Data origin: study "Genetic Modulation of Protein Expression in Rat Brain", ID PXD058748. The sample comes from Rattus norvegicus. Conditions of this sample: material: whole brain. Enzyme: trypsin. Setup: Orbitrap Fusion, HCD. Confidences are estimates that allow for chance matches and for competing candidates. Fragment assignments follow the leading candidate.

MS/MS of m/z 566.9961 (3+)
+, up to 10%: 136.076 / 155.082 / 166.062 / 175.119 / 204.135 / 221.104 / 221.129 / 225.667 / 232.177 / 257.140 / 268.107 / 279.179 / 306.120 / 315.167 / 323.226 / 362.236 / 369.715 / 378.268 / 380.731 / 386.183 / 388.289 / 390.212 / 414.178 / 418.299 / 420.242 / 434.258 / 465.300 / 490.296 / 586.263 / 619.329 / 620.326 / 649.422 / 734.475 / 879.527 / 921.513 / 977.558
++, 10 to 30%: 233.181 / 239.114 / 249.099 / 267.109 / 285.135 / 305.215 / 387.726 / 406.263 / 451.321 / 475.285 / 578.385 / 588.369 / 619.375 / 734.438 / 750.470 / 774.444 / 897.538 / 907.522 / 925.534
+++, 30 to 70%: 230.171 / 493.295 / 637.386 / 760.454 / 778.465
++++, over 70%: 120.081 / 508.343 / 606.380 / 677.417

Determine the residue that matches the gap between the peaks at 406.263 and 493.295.
Gap: 87.032 | Match: serine (S) | Residue mass: 87.032

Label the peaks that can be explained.
451.321 y1, 508.343 y2, 637.386 y3, 774.444 y4, 387.726 y4^2, 921.513 y5, 406.263 b1, 493.295 b2, 606.380 b3, 677.417 b4, 778.465 b5, 925.534 b6, 619.375 y3-18, 475.285 b2-18, 588.369 b3-18, 760.454 b5-18, 907.522 b6-18, 378.268 a1, 465.300 a2, 578.385 a3, 649.422 a4, 750.470 a5, 897.538 a6, 239.114 internal HE-28, 249.099 internal HE-18, 257.140 internal FH-28, 267.109 internal HE, 285.135 internal FH, 386.183 internal TFH, 414.178 internal FHE, 120.081 imm(F), 305.215 intact tag

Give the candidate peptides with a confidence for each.
[+304.2071]-TSLATFHEGK[+304.2071] [99%]

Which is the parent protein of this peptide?
WD repeat and FYVE domain-containing protein 1 (Wdfy1, A0A0G2K3L8), residues 357 to 366.

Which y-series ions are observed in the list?
y1, y2, y3, y4 and y5.

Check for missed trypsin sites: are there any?
Zero.